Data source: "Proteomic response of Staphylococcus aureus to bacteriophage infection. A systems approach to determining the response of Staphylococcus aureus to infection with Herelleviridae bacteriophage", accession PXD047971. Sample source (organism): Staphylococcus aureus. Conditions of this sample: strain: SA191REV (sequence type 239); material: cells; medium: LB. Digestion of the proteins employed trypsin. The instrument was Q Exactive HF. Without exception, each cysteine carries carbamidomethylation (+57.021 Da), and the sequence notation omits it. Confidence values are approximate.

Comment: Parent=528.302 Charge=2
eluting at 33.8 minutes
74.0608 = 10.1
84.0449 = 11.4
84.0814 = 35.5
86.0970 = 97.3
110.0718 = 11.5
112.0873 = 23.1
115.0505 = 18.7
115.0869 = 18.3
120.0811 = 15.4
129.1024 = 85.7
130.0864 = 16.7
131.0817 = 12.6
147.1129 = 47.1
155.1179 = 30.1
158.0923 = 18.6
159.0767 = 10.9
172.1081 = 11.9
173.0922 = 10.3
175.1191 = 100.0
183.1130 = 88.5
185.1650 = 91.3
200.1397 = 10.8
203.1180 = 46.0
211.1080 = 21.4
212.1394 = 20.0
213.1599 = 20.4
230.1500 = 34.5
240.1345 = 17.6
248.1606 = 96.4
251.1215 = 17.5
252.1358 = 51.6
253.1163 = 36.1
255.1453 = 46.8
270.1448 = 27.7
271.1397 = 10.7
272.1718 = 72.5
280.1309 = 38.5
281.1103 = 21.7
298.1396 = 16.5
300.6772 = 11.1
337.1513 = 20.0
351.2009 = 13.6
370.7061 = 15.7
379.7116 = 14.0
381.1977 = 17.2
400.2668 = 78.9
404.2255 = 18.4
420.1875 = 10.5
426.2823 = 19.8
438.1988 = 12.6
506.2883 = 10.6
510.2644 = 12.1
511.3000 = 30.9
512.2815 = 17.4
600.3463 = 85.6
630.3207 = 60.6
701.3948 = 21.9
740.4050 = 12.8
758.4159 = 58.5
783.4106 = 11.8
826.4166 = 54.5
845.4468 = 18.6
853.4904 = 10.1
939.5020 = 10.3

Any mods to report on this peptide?
No, none.

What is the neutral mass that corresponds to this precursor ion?
Result 1054.589 Da; calc: (m/z − 1.00728) × 2.

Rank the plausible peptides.
VIGRPETQR
Conf.: probable

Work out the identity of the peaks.
74.0608 is T immonium, 84.0449 is E-H2O immonium, 86.0970 is L/I immonium, 112.0873 is R-NH3 immonium, 158.0923 is y1-NH3+, 175.1191 is y1+, 185.1650 is a2+, 213.1599 is b2+, 404.2255 is y3+, 426.2823 is b4+, 630.3207 is y5+, 826.4166 is y7-NH3+, 939.5020 is y8-NH3+

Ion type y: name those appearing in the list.
y1, y3 and y5.

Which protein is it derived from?
Large ribosomal subunit protein uL30 (rpmD, P0A0F9), residues 12 to 20.

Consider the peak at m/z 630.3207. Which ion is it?
Identity of m/z 630.3207: y5+ - the last 5 residues (PETQR), charge 1+.

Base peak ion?
The peak at m/z 175.1191 belongs to y1+, i.e. the last residue (R), charge 1+.